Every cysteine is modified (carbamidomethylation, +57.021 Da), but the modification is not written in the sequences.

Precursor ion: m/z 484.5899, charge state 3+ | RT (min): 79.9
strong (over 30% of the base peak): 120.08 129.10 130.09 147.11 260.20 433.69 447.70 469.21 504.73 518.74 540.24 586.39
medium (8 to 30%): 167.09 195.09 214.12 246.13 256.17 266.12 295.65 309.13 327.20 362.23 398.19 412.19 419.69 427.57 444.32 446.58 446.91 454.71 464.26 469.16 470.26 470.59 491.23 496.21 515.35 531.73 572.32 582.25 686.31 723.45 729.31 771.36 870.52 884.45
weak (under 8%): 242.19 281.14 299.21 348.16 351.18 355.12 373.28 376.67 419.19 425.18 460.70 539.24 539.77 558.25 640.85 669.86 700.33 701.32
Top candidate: (+43.01)-AGHCLFHAAALLK
Estimated confidence: 85%
Other possibilities: none found
Calculated mass: 1450.7503 Da; Mass error: -1.7 ppm; Matched intensity: 72%; Bonds covered: 12 of 12; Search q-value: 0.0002; Protein: Eukaryotic translation initiation factor 3 subunit A (LOC113502878, A0A7E5WI27); Protein positions: 288-300; Species: Trichoplusia ni; Order not shown by the fragments: none
Peaks accounted for:
m/z 120.08: imm F
m/z 129.10: y1-H2O
m/z 130.09: y1-NH3
m/z 147.11: y1
m/z 167.09: internal-GH-CO
m/z 195.09: internal-GH
m/z 214.12: internal-AAA
m/z 242.19: y2-H2O
m/z 256.17: internal-AAL
m/z 260.20: y2
m/z 281.14: a3
m/z 309.13: b3
m/z 327.20: internal-AAAL
m/z 351.18: internal-HAAA
m/z 355.12: internal-GHC
m/z 362.23: y7²⁺
m/z 373.28: y3
m/z 427.57: y11³⁺
m/z 433.69: b7²⁺
m/z 444.32: y4
m/z 446.58: y12³⁺
m/z 446.91: y12³⁺ M+1
m/z 469.16: b4
m/z 469.21: b8²⁺
m/z 504.73: b9²⁺
m/z 515.35: y5
m/z 540.24: b10²⁺
m/z 558.25: internal-HCLF
m/z 572.32: y10²⁺
m/z 582.25: b5
m/z 586.39: y6
m/z 640.85: y11²⁺
m/z 701.32: a6
m/z 723.45: y7
m/z 729.31: b6
m/z 870.52: y8

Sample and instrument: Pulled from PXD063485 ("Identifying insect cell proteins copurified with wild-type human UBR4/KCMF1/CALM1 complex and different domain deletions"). The biological source of the sample is Trichoplusia ni. The peptides come from proteins digested with trypsin. Fragment spectra were generated by HCD and measured on Orbitrap Exploris 480.